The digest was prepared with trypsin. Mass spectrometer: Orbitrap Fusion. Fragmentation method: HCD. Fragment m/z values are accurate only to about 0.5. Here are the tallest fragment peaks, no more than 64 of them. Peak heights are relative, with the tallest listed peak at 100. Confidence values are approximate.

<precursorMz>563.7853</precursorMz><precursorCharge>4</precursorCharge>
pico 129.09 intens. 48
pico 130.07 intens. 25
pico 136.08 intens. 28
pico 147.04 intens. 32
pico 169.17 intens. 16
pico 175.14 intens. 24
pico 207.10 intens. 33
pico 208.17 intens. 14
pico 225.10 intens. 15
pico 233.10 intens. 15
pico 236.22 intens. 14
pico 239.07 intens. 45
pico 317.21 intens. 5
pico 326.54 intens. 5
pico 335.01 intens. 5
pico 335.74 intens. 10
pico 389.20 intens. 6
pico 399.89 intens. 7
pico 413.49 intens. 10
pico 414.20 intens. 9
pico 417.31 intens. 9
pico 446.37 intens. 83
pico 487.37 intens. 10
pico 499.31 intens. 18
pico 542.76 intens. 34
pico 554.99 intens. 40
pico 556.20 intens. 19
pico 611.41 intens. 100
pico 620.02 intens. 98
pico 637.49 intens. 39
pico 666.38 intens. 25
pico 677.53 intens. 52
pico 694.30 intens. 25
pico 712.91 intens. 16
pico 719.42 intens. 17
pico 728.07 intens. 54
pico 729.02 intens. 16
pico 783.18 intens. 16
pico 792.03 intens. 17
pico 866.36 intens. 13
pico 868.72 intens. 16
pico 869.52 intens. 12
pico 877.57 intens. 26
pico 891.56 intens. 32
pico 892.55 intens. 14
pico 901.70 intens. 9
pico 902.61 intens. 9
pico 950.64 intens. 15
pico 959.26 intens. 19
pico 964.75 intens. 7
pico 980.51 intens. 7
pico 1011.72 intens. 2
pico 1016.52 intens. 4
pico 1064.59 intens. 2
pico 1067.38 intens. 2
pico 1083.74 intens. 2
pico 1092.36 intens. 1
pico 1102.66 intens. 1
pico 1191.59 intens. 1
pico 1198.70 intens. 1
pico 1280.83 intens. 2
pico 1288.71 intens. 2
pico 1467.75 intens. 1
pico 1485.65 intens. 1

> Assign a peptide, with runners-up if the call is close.
HTPYGNQTDYRIFELNKR 99%

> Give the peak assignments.
175.14 y1; 417.31 y3; 620.02 y9^2; 677.53 y10^2; 728.07 y11^2; 792.03 y12^2; 877.57 y14^2; 959.26 y15^2; 239.07 b2; 499.31 b4; 335.74 b6^2; 399.89 b7^2; 783.18 y12-H2O^2; 868.72 y14-H2O^2; 136.08 imm. Y

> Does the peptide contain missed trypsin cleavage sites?
The count is 2, after R11 and K17.